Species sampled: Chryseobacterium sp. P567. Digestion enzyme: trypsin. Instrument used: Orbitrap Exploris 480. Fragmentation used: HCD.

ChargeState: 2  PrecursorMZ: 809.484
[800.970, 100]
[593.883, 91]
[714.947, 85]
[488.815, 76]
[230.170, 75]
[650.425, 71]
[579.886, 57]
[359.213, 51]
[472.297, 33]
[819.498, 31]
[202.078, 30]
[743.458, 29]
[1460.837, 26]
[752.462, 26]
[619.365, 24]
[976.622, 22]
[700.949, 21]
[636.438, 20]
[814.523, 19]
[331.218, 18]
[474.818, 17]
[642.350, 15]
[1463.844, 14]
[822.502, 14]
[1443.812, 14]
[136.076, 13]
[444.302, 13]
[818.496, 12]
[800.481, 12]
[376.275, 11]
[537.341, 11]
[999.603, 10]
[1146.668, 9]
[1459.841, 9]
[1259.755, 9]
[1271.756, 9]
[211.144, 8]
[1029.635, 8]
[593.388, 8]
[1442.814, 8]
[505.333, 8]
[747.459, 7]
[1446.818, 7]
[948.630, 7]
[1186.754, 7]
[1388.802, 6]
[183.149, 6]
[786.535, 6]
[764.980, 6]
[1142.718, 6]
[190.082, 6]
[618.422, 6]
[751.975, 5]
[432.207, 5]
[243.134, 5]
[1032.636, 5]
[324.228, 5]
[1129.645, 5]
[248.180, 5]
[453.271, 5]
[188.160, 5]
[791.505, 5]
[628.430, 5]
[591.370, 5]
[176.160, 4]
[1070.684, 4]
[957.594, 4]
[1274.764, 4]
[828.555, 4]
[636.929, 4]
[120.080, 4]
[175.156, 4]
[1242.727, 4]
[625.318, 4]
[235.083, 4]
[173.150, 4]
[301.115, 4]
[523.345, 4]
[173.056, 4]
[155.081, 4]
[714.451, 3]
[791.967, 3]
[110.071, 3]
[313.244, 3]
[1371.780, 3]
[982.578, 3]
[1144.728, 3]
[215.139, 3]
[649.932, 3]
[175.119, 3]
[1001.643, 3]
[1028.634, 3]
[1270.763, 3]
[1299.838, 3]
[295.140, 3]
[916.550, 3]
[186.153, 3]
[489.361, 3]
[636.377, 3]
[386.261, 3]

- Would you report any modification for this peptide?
  Affirmative: a TMT 6/10/11-plex tag on the N-terminus and a TMT 6/10/11-plex tag on K4.

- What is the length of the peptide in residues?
  Residue count: 10.

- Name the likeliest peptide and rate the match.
  1. [TMT6plex]-EIFK[TMT6plex]PILEGN - high

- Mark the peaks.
  120.08 is imm F; 173.06 is y2-NH3; 183.15 is internal-PI-CO; 190.08 is y2; 211.14 is internal-PI; 215.14 is internal-LE-CO; 230.17 is tag ion; 243.13 is internal-LE; 301.12 is y3-H2O; 324.23 is internal-PIL; 331.22 is a1; 359.21 is b1; 432.21 is y4; 444.30 is a2; 453.27 is internal-PILE; 472.30 is b2; 505.33 is internal-FK[TMT6plex]; 537.34 is b5++; 591.37 is a3; 593.88 is b6++; 619.37 is b3; 625.32 is y6-NH3; 642.35 is y6; 650.43 is b7++; 714.95 is b8++; 743.46 is b9++; 800.48 is parent-H2O++; 800.97 is parent-NH3++; 948.63 is a4; 976.62 is b4; 982.58 is y7-NH3; 999.60 is y7; 1129.65 is y8-NH3; 1146.67 is y8; 1186.75 is b6; 1242.73 is y9-NH3; 1259.76 is y9; 1299.84 is b7

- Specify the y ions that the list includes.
  y2, y4, y6, y7, y8 and y9.

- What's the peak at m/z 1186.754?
  The peak at m/z 1186.754 is assigned to b6, which represents the first 6 residues (EIFKPI), charge 1+.

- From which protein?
  Cysteine--tRNA ligase (cysS, A0AAD0YYJ4, Chryseobacterium indologenes), residues 14 to 23 (shared; other genes: 1).